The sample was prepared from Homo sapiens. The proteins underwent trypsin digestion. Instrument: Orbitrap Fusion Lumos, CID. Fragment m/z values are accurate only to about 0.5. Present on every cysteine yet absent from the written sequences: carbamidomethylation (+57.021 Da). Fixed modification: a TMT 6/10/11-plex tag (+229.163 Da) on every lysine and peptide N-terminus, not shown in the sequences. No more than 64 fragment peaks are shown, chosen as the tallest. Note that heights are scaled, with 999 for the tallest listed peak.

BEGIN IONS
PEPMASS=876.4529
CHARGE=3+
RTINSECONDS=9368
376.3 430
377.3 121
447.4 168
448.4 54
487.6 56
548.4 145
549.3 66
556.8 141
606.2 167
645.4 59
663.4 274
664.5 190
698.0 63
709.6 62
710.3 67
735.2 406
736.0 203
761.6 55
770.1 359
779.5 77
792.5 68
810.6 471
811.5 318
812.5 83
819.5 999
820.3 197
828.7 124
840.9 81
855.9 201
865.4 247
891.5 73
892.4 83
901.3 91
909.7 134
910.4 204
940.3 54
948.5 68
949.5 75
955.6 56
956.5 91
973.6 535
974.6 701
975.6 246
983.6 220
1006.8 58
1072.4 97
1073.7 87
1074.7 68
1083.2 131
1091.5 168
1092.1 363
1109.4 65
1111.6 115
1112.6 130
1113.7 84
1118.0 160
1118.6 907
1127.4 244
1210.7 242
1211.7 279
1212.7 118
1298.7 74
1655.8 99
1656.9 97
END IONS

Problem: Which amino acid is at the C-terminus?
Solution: Residue: lysine (K).

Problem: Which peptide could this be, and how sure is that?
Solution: IVDNGYGYVSNGSVYFDTAK - 99%

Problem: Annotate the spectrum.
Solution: 376.3 -> y1, 377.3 -> y1 iso1, 447.4 -> y2, 448.4 -> y2 iso1, 487.6 -> y6(2+), 548.4 -> y3, 549.3 -> y3 iso1, 645.4 -> y4-H2O, 663.4 -> y4, 709.6 -> y11(2+), 735.2 -> b12(2+), 792.5 -> y5-H2O, 810.6 -> y5, 811.5 -> y5 iso1, 840.9 -> y13(2+), 891.5 -> b6, 909.7 -> b15(2+), 948.5 -> b7, 955.6 -> y6-H2O, 956.5 -> y6-NH3, 973.6 -> y6, 1091.5 -> b18(2+), 1111.6 -> b8, 1210.7 -> b9

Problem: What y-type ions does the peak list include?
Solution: y1, y2, y3, y4, y5, y6, y11 and y13.

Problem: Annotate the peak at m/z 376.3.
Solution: Identity of m/z 376.3: y1 - the last residue (K), charge 1+.